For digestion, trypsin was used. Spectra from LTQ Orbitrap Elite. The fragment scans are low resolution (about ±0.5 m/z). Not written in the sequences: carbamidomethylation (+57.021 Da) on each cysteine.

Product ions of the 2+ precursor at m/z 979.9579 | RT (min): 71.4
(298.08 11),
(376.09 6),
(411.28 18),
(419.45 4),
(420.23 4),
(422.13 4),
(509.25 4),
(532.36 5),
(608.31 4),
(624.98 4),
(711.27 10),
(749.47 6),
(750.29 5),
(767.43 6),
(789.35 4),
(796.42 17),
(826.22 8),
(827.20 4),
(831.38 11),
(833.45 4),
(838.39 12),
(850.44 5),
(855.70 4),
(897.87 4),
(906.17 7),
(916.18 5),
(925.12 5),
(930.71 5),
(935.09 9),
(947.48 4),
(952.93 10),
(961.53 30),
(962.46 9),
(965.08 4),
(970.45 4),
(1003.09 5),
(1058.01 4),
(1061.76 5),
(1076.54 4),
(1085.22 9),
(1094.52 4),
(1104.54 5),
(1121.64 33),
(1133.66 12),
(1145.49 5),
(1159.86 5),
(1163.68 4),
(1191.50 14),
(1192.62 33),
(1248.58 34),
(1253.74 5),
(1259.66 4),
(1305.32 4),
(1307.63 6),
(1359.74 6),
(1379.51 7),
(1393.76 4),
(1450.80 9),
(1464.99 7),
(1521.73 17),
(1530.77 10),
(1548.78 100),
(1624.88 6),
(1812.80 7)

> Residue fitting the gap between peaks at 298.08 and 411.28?
The step is 113.20; leucine or isoleucine (L/I) has residue mass 113.08 and matches it.

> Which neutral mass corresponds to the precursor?
1957.901 Da, calculated as (m/z − 1.00728) × 2.

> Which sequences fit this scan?
CHLPGSDAPLDCSTLTSK
Chance of being right: 0.99
Other candidates: -

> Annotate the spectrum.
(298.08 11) b2,
(376.09 6) ?,
(411.28 18) b3,
(419.45 4) ?,
(420.23 4) ?,
(422.13 4) ?,
(509.25 4) ?,
(532.36 5) y5-NH3,
(608.31 4) ?,
(624.98 4) ?,
(711.27 10) ?,
(749.47 6) b7-H2O,
(750.29 5) ?,
(767.43 6) b7,
(789.35 4) ?,
(796.42 17) y7,
(826.22 8) ?,
(827.20 4) ?,
(831.38 11) y16²⁺,
(833.45 4) ?,
(838.39 12) b8,
(850.44 5) ?,
(855.70 4) ?,
(897.87 4) ?,
(906.17 7) ?,
(916.18 5) ?,
(925.12 5) ?,
(930.71 5) ?,
(935.09 9) ?,
(947.48 4) ?,
(952.93 10) ?,
(961.53 30) ?,
(962.46 9) ?,
(965.08 4) ?,
(970.45 4) ?,
(1003.09 5) ?,
(1058.01 4) ?,
(1061.76 5) ?,
(1076.54 4) ?,
(1085.22 9) ?,
(1094.52 4) ?,
(1104.54 5) y10-NH3,
(1121.64 33) y10,
(1133.66 12) ?,
(1145.49 5) b11-H2O,
(1159.86 5) ?,
(1163.68 4) b11,
(1191.50 14) ?,
(1192.62 33) y11,
(1248.58 34) ?,
(1253.74 5) ?,
(1259.66 4) ?,
(1305.32 4) ?,
(1307.63 6) y12,
(1359.74 6) ?,
(1379.51 7) ?,
(1393.76 4) ?,
(1450.80 9) ?,
(1464.99 7) ?,
(1521.73 17) ?,
(1530.77 10) y15-H2O,
(1548.78 100) y15,
(1624.88 6) b15,
(1812.80 7) b17

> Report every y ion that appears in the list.
y7, y10, y11, y12, y15 and y16.

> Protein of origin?
Tumor-associated calcium signal transducer 2 (TACSTD2, A0A8I3MTE4), residues 63 to 80.